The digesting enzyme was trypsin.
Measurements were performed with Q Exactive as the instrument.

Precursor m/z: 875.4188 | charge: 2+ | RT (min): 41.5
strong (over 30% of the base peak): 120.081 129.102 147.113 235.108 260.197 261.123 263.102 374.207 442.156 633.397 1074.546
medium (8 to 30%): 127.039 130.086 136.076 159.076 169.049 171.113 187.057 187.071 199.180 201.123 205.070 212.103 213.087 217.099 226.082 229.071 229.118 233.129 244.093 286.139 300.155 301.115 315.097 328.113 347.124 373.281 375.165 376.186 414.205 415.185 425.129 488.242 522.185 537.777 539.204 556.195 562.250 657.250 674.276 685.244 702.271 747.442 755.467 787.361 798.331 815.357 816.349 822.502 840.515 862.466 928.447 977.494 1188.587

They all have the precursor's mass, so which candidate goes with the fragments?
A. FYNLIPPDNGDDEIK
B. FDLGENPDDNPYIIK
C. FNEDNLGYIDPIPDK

Best fit: B
Matches (b and y ions) = 3 for A, 13 for B and 1 for C.

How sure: 0.99
Identified fragments: y1 at 147.113 | y2 at 260.197 | y3 at 373.281 | y5 at 633.397 | y6 at 747.442 | y7 at 862.466 | y8 at 977.494 | y9 at 1074.546 | y9++ at 537.777 | y10 at 1188.587 | b2 at 263.102 | b3 at 376.186 | b5 at 562.250 | y1-H2O at 129.102 | y1-NH3 at 130.086 | a2 at 235.108 | internal GE-CO at 159.076 | internal LG at 171.113 | internal GE at 187.071 | internal DL-CO at 201.123 | internal NP at 212.103 | internal PD at 213.087 | internal EN-H2O at 226.082 | internal DL at 229.118 | internal PY-CO at 233.129 | internal EN at 244.093 | internal PY at 261.123 | internal DLG at 286.139 | internal LGE at 300.155 | internal GEN at 301.115 | internal PDD at 328.113 | internal PYI at 374.207 | internal NPY at 375.165 | internal DLGE at 415.185 | internal NPDD at 442.156 | internal PDDNPY at 702.271 | imm(F) at 120.081 | imm(Y) at 136.076